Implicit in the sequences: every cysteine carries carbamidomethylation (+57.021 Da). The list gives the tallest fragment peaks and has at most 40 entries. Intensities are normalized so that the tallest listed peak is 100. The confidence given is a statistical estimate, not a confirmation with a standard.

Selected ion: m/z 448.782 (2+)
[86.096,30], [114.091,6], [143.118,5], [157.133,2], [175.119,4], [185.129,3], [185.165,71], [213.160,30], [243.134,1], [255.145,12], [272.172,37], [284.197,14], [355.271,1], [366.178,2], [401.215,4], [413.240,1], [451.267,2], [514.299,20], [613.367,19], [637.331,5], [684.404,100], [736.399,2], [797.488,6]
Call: VIAVLEPR - 99%
Modifications: none; Formula: C41H73N11O11; Intensity explained: 94%; Cleavages seen: 7 of 7; Residues the ladder does not order: none
Peak identities:
86.096: imm(L/I)
157.133: IA-CO internal
175.119: y1
185.129: IA internal
185.165: a2
213.160: b2
243.134: LE internal
255.145: y2-NH3
272.172: y2
284.197: b3
401.215: y3
413.240: AVLE internal
514.299: y4
613.367: y5
684.404: y6
797.488: y7

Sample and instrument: Source organism: Prevotella intermedia ATCC 25611 = DSM 20706. The sample: strain: ATCC 25611. Enzyme used for proteolysis: trypsin. Spectrometer: Orbitrap Fusion Lumos.